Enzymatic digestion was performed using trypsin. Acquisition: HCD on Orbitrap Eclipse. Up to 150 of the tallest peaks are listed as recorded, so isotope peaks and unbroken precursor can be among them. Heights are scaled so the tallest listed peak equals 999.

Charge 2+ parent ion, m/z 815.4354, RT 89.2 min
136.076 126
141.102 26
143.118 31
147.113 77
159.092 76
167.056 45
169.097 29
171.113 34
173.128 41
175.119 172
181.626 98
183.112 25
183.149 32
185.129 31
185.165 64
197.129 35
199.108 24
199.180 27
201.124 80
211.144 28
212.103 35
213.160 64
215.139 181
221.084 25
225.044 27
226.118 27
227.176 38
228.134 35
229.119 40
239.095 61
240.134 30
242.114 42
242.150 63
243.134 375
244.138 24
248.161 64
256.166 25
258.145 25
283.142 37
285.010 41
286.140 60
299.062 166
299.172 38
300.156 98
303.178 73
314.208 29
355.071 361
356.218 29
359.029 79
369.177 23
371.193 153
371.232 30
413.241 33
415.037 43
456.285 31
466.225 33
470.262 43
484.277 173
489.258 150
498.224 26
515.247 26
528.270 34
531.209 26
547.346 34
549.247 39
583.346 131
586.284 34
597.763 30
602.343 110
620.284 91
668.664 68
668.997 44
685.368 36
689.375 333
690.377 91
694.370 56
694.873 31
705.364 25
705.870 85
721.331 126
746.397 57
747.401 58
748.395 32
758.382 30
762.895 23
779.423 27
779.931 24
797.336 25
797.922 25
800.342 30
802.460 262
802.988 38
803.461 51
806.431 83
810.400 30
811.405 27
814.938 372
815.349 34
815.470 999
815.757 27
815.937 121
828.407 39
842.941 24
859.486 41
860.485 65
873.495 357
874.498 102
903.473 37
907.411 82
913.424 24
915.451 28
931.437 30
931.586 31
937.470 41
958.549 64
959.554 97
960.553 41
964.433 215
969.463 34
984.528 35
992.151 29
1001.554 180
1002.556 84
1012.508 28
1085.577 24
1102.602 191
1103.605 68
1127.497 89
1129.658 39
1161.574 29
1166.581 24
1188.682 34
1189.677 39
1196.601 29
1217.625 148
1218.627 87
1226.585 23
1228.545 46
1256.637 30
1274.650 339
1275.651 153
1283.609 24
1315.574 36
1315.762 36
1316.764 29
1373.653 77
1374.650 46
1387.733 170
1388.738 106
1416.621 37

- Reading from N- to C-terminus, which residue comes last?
  R = arginine.

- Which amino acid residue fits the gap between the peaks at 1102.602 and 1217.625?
  They sit 115.023 apart, and that matches aspartate (D) (residue mass 115.027).

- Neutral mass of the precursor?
  The expression (m/z − 1.00728) × 2 evaluates to 1628.856 Da.

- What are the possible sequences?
  LELGDTQALSLWQR
Reliability: 99%
Other contenders: n/a

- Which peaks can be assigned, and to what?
  b2 = 243.13 | y7 = 873.50 | y11 = 1274.65 | y5 = 689.38 | y6 = 802.46 | y9 = 1102.60 | a2 = 215.14 | y8 = 1001.55 | y1 = 175.12 | y12 = 1387.73 | y11 13C = 1275.65 | y3 = 489.26 | y10 = 1217.63 | y4 = 602.34 | y12 13C = 1388.74 | y7 13C = 874.50 | ELG internal = 300.16 | y5 13C = 690.38 | y10 13C = 1218.63 | y8 13C = 1002.56 | prec-H2O^2+ = 806.43 | LS internal = 201.12 | immonium W = 159.09 | y2 = 303.18 | y9 13C = 1103.61 | LGD internal = 286.14 | y12^2+ = 694.37 | y6 13C = 803.46 | LS-CO internal = 173.13 | b8 = 828.41 | y12-H2O^2+ = 685.37 | y8-NH3 = 984.53 | b5 = 528.27 | LG internal = 171.11 | b4 = 413.24 | LG-CO internal = 143.12 | AL internal = 185.13 | y12^2+ 13C = 694.87 | b8-H2O = 810.40 | y11-H2O = 1256.64 | b3 = 356.22 | b8-H2O 13C = 811.41 | LS-H2O internal = 183.11 | b2 13C = 244.14 | y9-NH3 = 1085.58
Probably co-isolated: LVTSPC[+57.0215]C[+57.0215]IVTSTYGWTANMER (3+, m/z 816.05): b2 = 213.16 | b3 = 314.21 | y4 = 549.25 | y5 = 620.28 | y6 = 721.33 | y7 = 907.41 | b8 = 931.44 | y8 = 964.43 | y9 = 1127.50 | y10 = 1228.55 | y11 = 1315.57 | y12 = 1416.62